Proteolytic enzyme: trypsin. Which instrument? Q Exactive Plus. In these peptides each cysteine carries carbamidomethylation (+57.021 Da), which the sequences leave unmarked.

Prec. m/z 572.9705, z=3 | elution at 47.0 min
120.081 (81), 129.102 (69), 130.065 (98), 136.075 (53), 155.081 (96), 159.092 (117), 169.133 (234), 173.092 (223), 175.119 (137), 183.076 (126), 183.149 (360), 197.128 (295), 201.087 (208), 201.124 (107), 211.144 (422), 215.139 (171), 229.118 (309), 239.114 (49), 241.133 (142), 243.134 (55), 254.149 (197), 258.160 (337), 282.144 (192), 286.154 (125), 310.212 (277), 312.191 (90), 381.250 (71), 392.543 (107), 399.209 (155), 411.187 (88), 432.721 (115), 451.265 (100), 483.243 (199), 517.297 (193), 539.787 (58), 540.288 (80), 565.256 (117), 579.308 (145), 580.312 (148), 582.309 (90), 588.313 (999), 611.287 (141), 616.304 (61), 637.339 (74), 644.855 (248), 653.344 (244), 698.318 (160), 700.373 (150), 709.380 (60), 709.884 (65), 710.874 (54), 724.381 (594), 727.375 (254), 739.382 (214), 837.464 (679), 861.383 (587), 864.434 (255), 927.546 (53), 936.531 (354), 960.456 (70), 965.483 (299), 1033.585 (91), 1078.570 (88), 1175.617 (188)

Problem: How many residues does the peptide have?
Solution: The peptide has 14 residues.

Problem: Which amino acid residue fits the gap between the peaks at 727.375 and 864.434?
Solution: With a residue mass of 137.059, histidine (H) matches the gap of 137.059.

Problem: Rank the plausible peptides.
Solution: {"EAVELPLTHFELYR": 0.99}

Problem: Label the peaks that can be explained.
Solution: y1 = 175.12 | y3 = 451.27 | y4 = 580.31 | y5 = 727.38 | y6 = 864.43 | y6++ = 432.72 | y7 = 965.48 | y7++ = 483.24 | y8 = 1078.57 | y8++ = 539.79 | y9 = 1175.62 | y9++ = 588.31 | y10++ = 644.86 | y11++ = 709.38 | b2 = 201.09 | y9-H2O++ = 579.31 | y11-H2O++ = 700.37 | b2-H2O = 183.08 | b3-H2O = 282.14 | b4-H2O = 411.19 | a2 = 173.09 | int PLT = 312.19 | immonium F = 120.08 | immonium Y = 136.08 | y11++ M+1 = 709.88
Further peaks fit a co-eluting peptide: LPVIAAMIYR (2+), giving b2 = 211.14 | b3 = 310.21 | y4 = 582.31 | y5 = 653.34 | y6 = 724.38 | y7 = 837.46 | y8 = 936.53 | y9 = 1033.59